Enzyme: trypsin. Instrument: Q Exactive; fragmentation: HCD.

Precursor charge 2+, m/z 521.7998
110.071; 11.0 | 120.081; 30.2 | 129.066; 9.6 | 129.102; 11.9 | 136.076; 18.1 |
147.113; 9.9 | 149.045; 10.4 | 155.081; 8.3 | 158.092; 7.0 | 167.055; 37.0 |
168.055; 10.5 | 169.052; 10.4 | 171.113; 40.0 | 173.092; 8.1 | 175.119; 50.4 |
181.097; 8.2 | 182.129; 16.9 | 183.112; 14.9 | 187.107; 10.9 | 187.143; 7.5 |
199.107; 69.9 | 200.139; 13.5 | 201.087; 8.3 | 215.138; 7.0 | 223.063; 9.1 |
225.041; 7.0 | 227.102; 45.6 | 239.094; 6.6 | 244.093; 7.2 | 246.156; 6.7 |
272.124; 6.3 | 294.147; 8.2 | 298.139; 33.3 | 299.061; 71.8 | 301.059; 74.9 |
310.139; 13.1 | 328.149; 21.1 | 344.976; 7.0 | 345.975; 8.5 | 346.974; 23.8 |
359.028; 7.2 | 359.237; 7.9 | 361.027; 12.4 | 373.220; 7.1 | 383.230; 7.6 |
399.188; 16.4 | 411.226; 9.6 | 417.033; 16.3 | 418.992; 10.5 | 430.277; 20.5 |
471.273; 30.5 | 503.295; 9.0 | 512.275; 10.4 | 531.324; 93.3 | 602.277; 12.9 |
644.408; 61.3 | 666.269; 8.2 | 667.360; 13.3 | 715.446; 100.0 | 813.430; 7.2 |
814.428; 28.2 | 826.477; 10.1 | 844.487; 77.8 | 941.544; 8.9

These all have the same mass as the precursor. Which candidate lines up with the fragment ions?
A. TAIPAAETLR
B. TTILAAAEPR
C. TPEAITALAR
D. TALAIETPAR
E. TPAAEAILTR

Option C: TPEAITALAR. Counting the matched b and y ions gives 5 for A, 3 for B, 14 for C, 5 for D and 5 for E.

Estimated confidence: confident
Fragment ions: y1 +R 175.119, y2 +A 246.156, y3 +L 359.237, y4 +A 430.277, y5 +T 531.324, y6 +I 644.408, y7 +A 715.446, y8 +E 844.487, y9 +P 941.544, y9++ 471.273, b2 +TP 199.107, b3 +E 328.149, b4 +A 399.188, b5 +I 512.275, y1-NH3 158.092, y8-H2O 826.477, b2-H2O 181.097, b3-H2O 310.139, a2 171.113, TA-H2O internal 155.081, TA internal 173.092, IT-CO internal 187.143, EA internal 201.087, IT internal 215.138, PE internal 227.102, PEA internal 298.139, PEAI internal 411.226